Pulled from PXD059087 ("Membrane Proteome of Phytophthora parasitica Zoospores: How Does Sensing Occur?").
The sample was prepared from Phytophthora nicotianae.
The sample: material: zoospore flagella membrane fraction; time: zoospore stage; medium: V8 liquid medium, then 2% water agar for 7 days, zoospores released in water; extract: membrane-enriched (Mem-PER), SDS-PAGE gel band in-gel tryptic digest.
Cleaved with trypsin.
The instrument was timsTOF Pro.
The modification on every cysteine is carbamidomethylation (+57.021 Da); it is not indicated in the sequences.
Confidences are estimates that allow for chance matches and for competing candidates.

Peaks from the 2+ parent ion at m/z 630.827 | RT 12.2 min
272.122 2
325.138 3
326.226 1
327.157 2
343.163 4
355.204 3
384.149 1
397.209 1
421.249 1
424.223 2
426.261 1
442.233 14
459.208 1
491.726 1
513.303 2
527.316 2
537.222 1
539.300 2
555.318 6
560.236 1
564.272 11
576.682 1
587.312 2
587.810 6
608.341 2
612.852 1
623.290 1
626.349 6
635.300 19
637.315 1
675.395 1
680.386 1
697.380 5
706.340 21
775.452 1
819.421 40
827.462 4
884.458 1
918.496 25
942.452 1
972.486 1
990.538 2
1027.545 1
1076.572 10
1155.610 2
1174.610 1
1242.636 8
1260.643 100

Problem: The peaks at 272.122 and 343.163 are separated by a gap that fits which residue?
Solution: Delta = 71.041; match: alanine (A) (residue mass 71.037).

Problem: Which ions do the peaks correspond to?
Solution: 564.272: y6; 635.300: y7 +A; 706.340: y8 +A; 819.421: y9 +I; 918.496: y10 +V; 1076.572: y12 +SA; 587.312: y13(2+) +P; 272.122: b3 +SPS; 343.163: b4 +A; 442.233: b5 +V; 555.318: b6 +I; 626.349: b7 +A; 697.380: b8 +A; 972.486: y11-NH3; 1155.610: y13-H2O; 424.223: b5-H2O; 608.341: b7-H2O; 1260.643: precursor

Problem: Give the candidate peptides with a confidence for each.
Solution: SPSAVIAAGDASSK, firm

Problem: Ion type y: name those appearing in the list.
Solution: y6, y7, y8, y9, y10, y12 and y13.

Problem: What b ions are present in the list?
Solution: b3, b4, b5, b6, b7 and b8.

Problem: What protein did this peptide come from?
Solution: Uncharacterized protein (L914_02099, W2P0Q5), residues 47 to 60; the same sequence is also encoded elsewhere (other genes: 1).

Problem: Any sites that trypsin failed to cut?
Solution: No missed cleavages.